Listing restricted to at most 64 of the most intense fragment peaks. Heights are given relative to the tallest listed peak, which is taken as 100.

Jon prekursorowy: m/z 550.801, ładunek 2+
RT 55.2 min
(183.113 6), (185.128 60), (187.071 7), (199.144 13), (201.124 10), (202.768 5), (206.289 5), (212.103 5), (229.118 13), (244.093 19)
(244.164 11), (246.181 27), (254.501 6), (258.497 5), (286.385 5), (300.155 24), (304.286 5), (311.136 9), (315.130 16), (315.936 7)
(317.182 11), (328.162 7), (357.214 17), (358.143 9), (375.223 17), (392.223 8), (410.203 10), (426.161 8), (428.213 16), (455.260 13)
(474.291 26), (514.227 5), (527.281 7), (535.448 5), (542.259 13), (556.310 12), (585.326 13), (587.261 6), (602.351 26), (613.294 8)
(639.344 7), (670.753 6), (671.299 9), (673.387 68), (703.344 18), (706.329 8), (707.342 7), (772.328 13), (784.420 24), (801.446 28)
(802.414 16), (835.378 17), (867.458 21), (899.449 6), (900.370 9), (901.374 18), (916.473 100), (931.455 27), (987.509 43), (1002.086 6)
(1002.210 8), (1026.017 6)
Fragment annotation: 185.128 (b2); 187.071 (internal-AD); 201.124 (internal-VE-CO); 229.118 (internal-VE); 244.093 (internal-DQ); 246.181 (y2); 300.155 (b3); 315.130 (internal-ADQ); 328.162 (internal-QAQ); 357.214 (y3-H2O); 375.223 (y3); 392.223 (y7-H2O 2+); 410.203 (b4-H2O); 428.213 (b4); 474.291 (y4); 585.326 (y5-NH3); 602.351 (y5); 673.387 (y6); 784.420 (y7-NH3); 801.446 (y7); 899.449 (y8-NH3); 916.473 (y8); 987.509 (y9)
First choice: LADQAQVEVK, firm
Modified residues: none | Monoisotopic mass: 1099.5873 Da | Share of listed intensity explained: 61% | Bonds covered: 8 of 9 | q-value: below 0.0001 | Source protein: Large ribosomal subunit protein uL6 (rplF, Q8KAI6) | Organism: Chlorobaculum tepidum | Precursor neutral mass: 1099.587 Da
Likely interfering peptide: AVEVM(ox)TPNPK [z=2] - 244.164 (y2); 455.260 (y4); 556.310 (y5); 703.344 (y6); 802.414 (y7); 931.455 (y8)

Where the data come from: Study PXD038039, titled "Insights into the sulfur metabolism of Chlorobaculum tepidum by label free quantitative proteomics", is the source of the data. The sample is from Chlorobaculum tepidum TLS. Conditions of this sample: material: whole cell lysate; time: 40 hours post incubation. The protease used was trypsin. Fragment ions were generated by HCD.